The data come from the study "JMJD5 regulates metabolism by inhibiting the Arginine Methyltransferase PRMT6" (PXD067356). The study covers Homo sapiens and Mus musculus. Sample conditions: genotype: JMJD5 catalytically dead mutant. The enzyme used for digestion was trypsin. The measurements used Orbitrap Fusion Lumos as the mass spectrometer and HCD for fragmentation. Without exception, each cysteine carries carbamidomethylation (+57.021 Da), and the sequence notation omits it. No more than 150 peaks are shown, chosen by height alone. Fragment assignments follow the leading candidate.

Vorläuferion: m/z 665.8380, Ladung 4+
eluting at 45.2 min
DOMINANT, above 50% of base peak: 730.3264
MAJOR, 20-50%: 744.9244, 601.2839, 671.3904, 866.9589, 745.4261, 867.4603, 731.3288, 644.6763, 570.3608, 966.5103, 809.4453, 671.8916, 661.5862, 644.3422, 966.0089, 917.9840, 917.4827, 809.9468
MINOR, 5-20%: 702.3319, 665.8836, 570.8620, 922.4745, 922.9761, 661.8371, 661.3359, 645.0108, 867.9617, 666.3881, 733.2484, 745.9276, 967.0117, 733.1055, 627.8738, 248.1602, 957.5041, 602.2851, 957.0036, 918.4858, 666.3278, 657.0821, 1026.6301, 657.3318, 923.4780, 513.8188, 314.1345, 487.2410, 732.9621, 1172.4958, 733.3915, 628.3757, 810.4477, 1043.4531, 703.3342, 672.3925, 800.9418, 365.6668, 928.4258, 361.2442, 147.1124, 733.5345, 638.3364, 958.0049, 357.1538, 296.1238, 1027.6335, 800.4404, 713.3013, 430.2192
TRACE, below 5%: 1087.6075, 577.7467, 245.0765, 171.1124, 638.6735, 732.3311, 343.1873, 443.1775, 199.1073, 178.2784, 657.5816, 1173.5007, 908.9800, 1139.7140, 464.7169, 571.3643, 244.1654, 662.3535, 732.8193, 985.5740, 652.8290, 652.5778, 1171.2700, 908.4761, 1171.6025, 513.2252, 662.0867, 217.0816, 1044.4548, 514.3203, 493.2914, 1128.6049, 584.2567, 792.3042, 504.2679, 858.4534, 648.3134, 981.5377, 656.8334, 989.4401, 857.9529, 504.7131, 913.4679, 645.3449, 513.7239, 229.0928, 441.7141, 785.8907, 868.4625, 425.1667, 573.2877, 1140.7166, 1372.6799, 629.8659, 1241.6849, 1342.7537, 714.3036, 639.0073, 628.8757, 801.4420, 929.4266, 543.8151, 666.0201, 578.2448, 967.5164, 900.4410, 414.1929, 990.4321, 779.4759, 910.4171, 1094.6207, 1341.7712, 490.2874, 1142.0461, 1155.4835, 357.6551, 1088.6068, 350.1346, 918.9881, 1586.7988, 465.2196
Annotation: 147.1124 = y1 | 171.1124 = internal VA | 199.1073 = internal PT | 217.0816 = internal TD | 245.0765 = internal DE | 248.1602 = y2 | 296.1238 = internal PTD-H2O | 314.1345 = internal PTD | 343.1873 = b2 | 350.1346 = internal FSD | 357.1538 = b6-NH3^2 | 357.6551 = b6-NH3^2 M+1 | 361.2442 = y3 | 365.6668 = b6^2 | 414.1929 = b7^2 | 430.2192 = b3 | 443.1775 = internal EPTD | 464.7169 = b8^2 | 465.2196 = b8^2 M+1 | 487.2410 = b4 | 490.2874 = y4 | 513.2252 = b9-H2O^2 | 513.7239 = b9-H2O^2 M+1 | 513.8188 = y9^2 | 514.3203 = y9^2 M+1 | 570.3608 = y10^2 | 570.8620 = y10^2 M+1 | 571.3643 = y10^2 M+2 | 573.2877 = a5 | 577.7467 = b10-H2O^2 | 578.2448 = b10-H2O^2 M+1 | 584.2567 = b5-NH3 | 601.2839 = b5 | 602.2851 = b5 M+1 | 627.8738 = y11^2 | 628.3757 = y11^2 M+1 | 628.8757 = y11^2 M+2 | 644.3422 = y17^3 | 644.6763 = y17^3 M+1 | 645.0108 = y17^3 M+2 | 645.3449 = y17^3 M+3 | 661.3359 = parent-H2O^4 | 661.5862 = parent-NH3^4 | 661.8371 = parent-NH3^4 M+1 | 662.0867 = parent-NH3^4 M+2 | 666.3881 = internal PLRVAE | 671.3904 = y12^2 | 671.8916 = y12^2 M+1 | 672.3925 = y12^2 M+2 | 702.3319 = a6 | 703.3342 = a6 M+1 | 713.3013 = b6-NH3 | 714.3036 = b6-NH3 M+1 | 730.3264 = b6 | 731.3288 = b6 M+1 | 732.3311 = b6 M+2 | 744.9244 = y13^2 | 745.4261 = y13^2 M+1 | 745.9276 = y13^2 M+2 | 800.4404 = y14-H2O^2 | 800.9418 = y14-H2O^2 M+1 | 801.4420 = y14-H2O^2 M+2 | 809.4453 = y14^2 | 809.9468 = y14^2 M+1 | 810.4477 = y14^2 M+2 | 857.9529 = y15-H2O^2 | 858.4534 = y15-H2O^2 M+1 | 866.9589 = y15^2 | 867.4603 = y15^2 M+1 | 867.9617 = y15^2 M+2 | 868.4625 = y15^2 M+3 | 908.4761 = y16-H2O^2 | 908.9800 = y16-H2O^2 M+1 | 910.4171 = b8-H2O | 917.4827 = y16^2 | 917.9840 = y16^2 M+1 | 918.4858 = y16^2 M+2 | 918.9881 = y16^2 M+3 | 928.4258 = b8 | 929.4266 = b8 M+1 | 957.0036 = y17-H2O^2 | 957.5041 = y17-H2O^2 M+1 | 958.0049 = y17-H2O^2 M+2 | 966.0089 = y17^2 | 966.5103 = y17^2 M+1 | 967.0117 = y17^2 M+2 | 967.5164 = y17^2 M+3 | 1026.6301 = y9 | 1027.6335 = y9 M+1 | 1043.4531 = b9 | 1044.4548 = b9 M+1 | 1139.7140 = y10 | 1140.7166 = y10 M+1 | 1172.4958 = b10 | 1173.5007 = b10 M+1 | 1341.7712 = y12
Top candidate: RWSGNEPTDEFSDLPLRVAEITK
Reliability: high, 99%
Modified residues: none | Elemental formula: C117H182N32O39 | Theoretical neutral mass: 2659.3242 Da | Matched intensity: 81% | Backbone bonds with an ion: 17 of 22 | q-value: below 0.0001 | Precursor neutral mass: 2659.323 Da | Order taken from the database: R1-W2, P15-A19